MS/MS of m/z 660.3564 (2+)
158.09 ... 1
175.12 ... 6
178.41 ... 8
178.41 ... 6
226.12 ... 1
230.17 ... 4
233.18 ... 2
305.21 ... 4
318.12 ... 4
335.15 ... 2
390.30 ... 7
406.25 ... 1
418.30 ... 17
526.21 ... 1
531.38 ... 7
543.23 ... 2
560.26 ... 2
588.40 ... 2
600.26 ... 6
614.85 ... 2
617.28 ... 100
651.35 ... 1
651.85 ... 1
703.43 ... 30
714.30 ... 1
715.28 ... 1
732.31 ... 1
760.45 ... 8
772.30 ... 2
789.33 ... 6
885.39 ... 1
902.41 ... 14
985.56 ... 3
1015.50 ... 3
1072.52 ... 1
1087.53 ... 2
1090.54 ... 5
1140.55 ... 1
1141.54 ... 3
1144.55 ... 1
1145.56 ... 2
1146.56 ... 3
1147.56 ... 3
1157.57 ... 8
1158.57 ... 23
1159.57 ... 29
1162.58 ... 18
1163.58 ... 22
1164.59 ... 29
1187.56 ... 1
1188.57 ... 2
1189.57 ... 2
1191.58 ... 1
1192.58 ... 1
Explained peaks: 158.09 [y1-NH3], 175.12 [y1], 226.12 [PQ internal], 305.21 [whole tag], 318.12 [y2-NH3], 335.15 [y2], 390.30 [a1], 418.30 [b1], 531.38 [b2], 543.23 [y4-NH3], 560.26 [y4], 588.40 [b3], 600.26 [y5-NH3], 617.28 [y5], 651.35 [prec-H2O 2+], 651.85 [prec-NH3 2+], 703.43 [b4], 714.30 [y6-H2O], 715.28 [y6-NH3], 732.31 [y6], 760.45 [b5], 772.30 [y7-NH3], 789.33 [y7], 885.39 [y8-NH3], 902.41 [y8], 985.56 [b7]
Candidates, best first:
1. (+304.21)-IIGDGPQC(+57.02)R [99%]
Theoretical neutral mass: 1318.6988 Da
Mass error: -0.4 ppm
Share of listed intensity explained: 56%
Cleavages seen: 7 of 8
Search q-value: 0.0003
Neutral mass: 1318.698 Da
Peptide ends: one end was not made by the enzyme
Residues the ladder does not order: P6-Q7

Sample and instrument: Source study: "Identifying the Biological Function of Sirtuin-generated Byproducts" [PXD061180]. organism=Homo sapiens. Sample conditions: strain: HCT116; material: cell lysate; extract: soluble fraction after 48-58 °C heat gradient; multiplexed treatments: water control, O-acetyl-ADP-ribose, ADP-ribose, nicotinamide, NAD, AMP (1 mM each). The proteins underwent trypsin digestion. Mass spectrometer: Orbitrap Fusion Lumos. Fragmentation method: HCD.